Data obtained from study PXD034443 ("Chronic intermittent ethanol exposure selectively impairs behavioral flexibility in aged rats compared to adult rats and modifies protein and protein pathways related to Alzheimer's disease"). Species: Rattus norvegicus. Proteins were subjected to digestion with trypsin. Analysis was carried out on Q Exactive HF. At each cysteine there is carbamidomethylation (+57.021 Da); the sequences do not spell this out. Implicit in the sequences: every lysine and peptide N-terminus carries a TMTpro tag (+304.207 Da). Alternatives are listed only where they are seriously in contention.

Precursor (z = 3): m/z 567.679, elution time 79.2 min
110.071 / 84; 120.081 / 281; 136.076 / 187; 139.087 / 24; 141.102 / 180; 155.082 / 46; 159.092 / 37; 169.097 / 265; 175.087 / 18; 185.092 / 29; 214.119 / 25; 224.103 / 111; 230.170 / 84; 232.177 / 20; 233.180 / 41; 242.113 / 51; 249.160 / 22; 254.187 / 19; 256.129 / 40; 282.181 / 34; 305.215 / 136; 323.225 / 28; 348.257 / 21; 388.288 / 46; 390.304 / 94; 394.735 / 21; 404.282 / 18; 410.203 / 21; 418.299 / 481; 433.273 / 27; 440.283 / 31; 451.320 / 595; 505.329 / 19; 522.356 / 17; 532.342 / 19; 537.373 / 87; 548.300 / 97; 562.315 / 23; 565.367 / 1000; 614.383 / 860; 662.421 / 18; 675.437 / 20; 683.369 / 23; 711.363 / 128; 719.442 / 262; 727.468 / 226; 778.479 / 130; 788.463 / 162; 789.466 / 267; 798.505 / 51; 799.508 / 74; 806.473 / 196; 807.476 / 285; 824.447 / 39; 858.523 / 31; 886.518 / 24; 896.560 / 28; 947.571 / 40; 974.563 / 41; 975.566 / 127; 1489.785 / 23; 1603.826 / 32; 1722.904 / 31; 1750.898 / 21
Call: LFPGSPAIYK
Assignment confidence: 99%
Next best: none found
Theoretical neutral mass: 1700.0158 Da | Intensity explained: 74% | Cleavages seen: 9 of 9 | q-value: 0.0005 | Neutral mass: 1700.015 Da | Residues the ladder does not order: none
Explained peaks:
565.367 b2
614.383 y2
451.320 y1
418.299 b1
120.081 F immonium
169.097 internal-PA
719.442 b4
727.468 y3
806.473 b5
136.076 Y immonium
141.102 internal-PA-CO
788.463 b5-H2O
305.215 whole tag
778.479 a5
224.103 internal-PGS-H2O
390.304 a1
537.373 a2
798.505 y4
242.113 internal-PGS
155.082 internal-PG
974.563 b7
256.129 internal-SPA
282.181 internal-PAI
185.092 internal-SP
410.203 internal-PGSPA
662.421 b3